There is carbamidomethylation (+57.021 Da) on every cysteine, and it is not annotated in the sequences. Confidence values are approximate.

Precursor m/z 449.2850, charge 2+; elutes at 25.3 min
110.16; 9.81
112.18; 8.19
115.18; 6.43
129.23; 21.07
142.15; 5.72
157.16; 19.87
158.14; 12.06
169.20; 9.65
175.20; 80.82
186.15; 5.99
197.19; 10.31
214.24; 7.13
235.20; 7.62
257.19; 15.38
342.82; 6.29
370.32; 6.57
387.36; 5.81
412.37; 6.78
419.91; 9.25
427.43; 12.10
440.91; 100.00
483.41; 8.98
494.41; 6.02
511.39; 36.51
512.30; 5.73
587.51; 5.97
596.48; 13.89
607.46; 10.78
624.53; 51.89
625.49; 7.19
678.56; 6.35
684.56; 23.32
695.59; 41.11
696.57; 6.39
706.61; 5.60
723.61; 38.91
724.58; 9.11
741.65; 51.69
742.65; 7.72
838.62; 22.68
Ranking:
1. RGPTVLVR: 99%
Modifications: none; Formula: C39H72N14O10; Error: -0.2 ppm; Share of listed intensity explained: 63%; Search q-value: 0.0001; Protein match: Uncharacterized protein (DR_2009, Q9RSW2); Protein positions: 31-38; Taxon: Deinococcus radiodurans; Neutral mass: 896.555 Da; Stretches of unproven order: none
Marked peaks: {"a1": 129.23, "y1-18": 157.16, "y1": 175.20, "a2": 186.15, "b2-17": 197.19, "b2": 214.24, "y2-17": 257.19, "y6^2": 342.82, "y3-17": 370.32, "y3": 387.36, "b4": 412.37, "a5": 483.41, "b5-17": 494.41, "b5": 511.39, "b5 iso1": 512.30, "y5": 587.51, "a6": 596.48, "b6-17": 607.46, "b6": 624.53, "b6 iso1": 625.49, "y6": 684.56, "b7-17": 706.61, "b7": 723.61, "y7": 741.65, "y7 iso1": 742.65}

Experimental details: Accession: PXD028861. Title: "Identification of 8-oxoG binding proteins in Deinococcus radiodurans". Taxonomy: Deinococcus radiodurans R1 = ATCC 13939 = DSM 20539. Enzymatic digestion was performed using trypsin. Fragmentation | HCD. Fragment masses are of low resolution, good to about 0.5 m/z.